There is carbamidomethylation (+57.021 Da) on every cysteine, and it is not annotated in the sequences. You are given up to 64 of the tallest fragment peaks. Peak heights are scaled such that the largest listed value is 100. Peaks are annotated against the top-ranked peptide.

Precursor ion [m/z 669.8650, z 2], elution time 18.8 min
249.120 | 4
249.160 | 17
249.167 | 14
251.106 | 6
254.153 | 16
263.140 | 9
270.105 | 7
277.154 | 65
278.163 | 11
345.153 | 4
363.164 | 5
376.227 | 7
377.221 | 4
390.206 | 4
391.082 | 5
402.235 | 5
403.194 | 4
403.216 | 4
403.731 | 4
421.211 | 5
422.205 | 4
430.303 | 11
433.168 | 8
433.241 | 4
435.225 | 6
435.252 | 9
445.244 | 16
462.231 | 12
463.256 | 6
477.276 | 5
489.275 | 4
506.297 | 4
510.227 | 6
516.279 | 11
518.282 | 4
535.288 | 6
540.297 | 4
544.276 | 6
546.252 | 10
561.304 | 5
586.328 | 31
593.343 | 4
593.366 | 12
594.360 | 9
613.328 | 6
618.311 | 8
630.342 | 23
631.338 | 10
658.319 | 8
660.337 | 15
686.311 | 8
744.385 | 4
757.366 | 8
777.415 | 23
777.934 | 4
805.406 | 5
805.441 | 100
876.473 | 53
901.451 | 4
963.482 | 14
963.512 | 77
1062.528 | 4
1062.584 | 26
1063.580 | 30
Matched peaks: y(4) = 430.303, y(5) +Y = 593.366, y(7) +PD = 805.441, y(8) +A = 876.473, y(9) +S = 963.512, y(10) +V = 1062.584, y(11)^2 +Y = 613.328, b(2) +LY = 277.154, b(3) +V = 376.227, b(4) +S = 463.256, b(6) +AP = 631.338, b(4)-18 = 445.244, b(5)-18 = 516.279, a(2) = 249.160, YV internal = 263.140, YVSA internal = 421.211, y(10)+i = 1063.580
Leading candidate: LYVSAPDYGILK, probability 99%
Modified residues: none
Formula: C64H99N13O18
Calculated monoisotopic mass: 1337.7231 Da
Precursor error: -5.7 ppm
Share of listed intensity explained: 56%
Bond coverage: 8 of 11
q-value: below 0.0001
Protein match: Nucleoporin NUP157 (NUP157, P40064)
Taxon: Saccharomyces cerevisiae
Observed mass: 1337.715 Da
Order not shown by the fragments: G9-K12

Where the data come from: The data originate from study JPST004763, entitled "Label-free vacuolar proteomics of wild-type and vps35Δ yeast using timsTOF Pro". Derived from Saccharomyces cerevisiae. Sample conditions: strain: BY4741; material: isolated vacuoles; genotype: vps35 deletion; time: stationary phase. Peptides were produced with trypsin as the protease. What were the spectra measured on? timsTOF Pro.